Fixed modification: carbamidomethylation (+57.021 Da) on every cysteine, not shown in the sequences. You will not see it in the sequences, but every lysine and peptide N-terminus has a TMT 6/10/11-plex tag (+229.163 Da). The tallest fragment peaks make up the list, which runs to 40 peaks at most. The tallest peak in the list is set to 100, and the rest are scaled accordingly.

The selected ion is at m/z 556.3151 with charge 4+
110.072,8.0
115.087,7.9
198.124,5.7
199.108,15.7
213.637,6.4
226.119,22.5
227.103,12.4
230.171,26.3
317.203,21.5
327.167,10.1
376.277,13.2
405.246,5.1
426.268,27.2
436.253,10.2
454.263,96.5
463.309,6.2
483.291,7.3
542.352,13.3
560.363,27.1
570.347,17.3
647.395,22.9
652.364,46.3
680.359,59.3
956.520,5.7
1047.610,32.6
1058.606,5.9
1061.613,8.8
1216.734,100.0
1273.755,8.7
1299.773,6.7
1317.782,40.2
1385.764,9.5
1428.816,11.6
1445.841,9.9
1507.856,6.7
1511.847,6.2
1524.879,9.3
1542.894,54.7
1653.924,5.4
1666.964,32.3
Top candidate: SHPEPQTPKDSPSK
P(correct): 0.99
Close rivals: none found
Modified residues: only the fixed ones | Elemental formula: C89[13C]12H163N22[15N]3O30 | Matched intensity: 83% | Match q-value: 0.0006 | Source protein: Trans-Golgi network integral membrane protein 2 (TGOLN2, O43493) | Location: 56-69 | Order not fixed by the main ion series: P3-E4, P8-D10
Explained peaks: y7 (1216.73); b2 (454.26); b4 (680.36); y10 (1542.89); a4 (652.36); y8 (1317.78); a2 (426.27); y3 (560.36); whole tag (230.17); y4 (647.40); PQ internal (226.12); b1 (317.20); PKD internal (570.35); TP internal (199.11); y3-H2O (542.35); y1 (376.28); PE internal (227.10); y9-NH3 (1428.82); b2-H2O (436.25); PQT internal (327.17); y9 (1445.84); y10-H2O (1524.88); H immonium (110.07); y8-H2O (1299.77); y2 (463.31); PQ-CO internal (198.12); y11-H2O (1653.92)

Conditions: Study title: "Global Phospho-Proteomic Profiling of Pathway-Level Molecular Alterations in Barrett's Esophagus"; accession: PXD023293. The sample derives from Homo sapiens. Experimental condition: material: esophageal biopsy; multiplexed: Barrett's esophagus, paired adjacent normal and non-Barrett's control biopsies. Proteins were cut into peptides with trypsin. Instrument: Q Exactive HF-X. Fragments with a clear isotope pattern were recalculated as singly charged ions.